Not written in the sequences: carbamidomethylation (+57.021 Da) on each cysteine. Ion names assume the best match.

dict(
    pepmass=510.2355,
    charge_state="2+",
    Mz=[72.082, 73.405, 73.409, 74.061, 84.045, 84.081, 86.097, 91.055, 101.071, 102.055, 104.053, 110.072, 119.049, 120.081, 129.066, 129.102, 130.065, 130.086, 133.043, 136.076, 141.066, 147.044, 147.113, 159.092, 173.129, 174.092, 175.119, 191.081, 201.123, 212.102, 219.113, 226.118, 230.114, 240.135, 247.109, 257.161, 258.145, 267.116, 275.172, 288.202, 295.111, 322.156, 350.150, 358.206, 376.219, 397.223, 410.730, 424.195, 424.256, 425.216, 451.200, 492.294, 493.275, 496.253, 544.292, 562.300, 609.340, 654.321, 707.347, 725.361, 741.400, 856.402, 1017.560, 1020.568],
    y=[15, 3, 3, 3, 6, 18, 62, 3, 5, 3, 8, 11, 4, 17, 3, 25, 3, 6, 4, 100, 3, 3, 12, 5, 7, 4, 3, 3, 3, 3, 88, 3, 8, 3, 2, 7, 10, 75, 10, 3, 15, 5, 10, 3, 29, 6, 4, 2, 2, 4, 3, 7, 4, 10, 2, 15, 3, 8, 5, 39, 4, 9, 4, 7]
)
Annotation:
T immonium: 74.061
Q-NH3 immonium: 84.045
K-NH3 immonium: 84.081
Q immonium: 101.071
M immonium: 104.053
y1-H2O: 129.102
y1-NH3: 130.086
Y immonium: 136.076
y1: 147.113
W immonium: 159.092
internal TQ-H2O: 212.102
internal TQ: 230.114
y2-H2O: 257.161
y2-NH3: 258.145
a2: 267.116
y2: 275.172
b2: 295.111
internal YW-CO: 322.156
internal YW: 350.150
y3-H2O: 358.206
y3: 376.219
internal YWT: 451.200
y4-H2O: 544.292
y4: 562.300
y5-H2O: 707.347
y5: 725.361
y6: 856.402
Proposed peptide: YMYWTQK, near certain
PTMs: none | Molecular formula: C49H66N10O12S | Precursor error: -1.8 ppm | Share of listed intensity explained: 57% | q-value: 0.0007 | Protein's organism: Nematostella vectensis | Measured neutral mass: 1018.456 Da

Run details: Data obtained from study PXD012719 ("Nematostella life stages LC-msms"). The sample is from Nematostella vectensis. The peptides result from digestion with trypsin. MS instrument: Q Exactive. Multiply charged fragments may be listed at their singly charged m/z, since the data were charge-deconvoluted.